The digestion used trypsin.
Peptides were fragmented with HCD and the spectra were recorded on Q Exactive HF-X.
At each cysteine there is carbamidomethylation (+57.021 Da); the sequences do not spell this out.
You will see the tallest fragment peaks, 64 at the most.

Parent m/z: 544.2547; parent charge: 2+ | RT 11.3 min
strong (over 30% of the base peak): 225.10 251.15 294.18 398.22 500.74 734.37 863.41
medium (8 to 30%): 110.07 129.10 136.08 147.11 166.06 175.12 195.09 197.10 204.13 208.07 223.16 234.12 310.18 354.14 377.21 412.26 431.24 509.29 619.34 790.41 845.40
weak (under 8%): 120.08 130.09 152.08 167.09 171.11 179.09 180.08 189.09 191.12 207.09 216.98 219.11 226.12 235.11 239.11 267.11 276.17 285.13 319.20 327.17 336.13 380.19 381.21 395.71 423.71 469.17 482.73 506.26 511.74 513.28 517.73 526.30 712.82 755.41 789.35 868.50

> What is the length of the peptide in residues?
Its length is 9 residues.

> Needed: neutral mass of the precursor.
The value is 1086.495 Da, the product of (m/z − 1.00728) and 2.

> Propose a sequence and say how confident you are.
{"SHEDIETTR": "99%"}

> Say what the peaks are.
b2 225.10; y7 863.41; y8++ 500.74; y6 734.37; y5 619.34; imm H 110.07; a2 197.10; b3 354.14; y1 175.12; y5++ 310.18; y7-H2O 845.40; y3 377.21; b4 469.17; b2-H2O 207.09; y4 506.26; y2 276.17; internal HE-CO 239.11; internal HE 267.11; b3-H2O 336.13

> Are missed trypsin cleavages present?
There are none.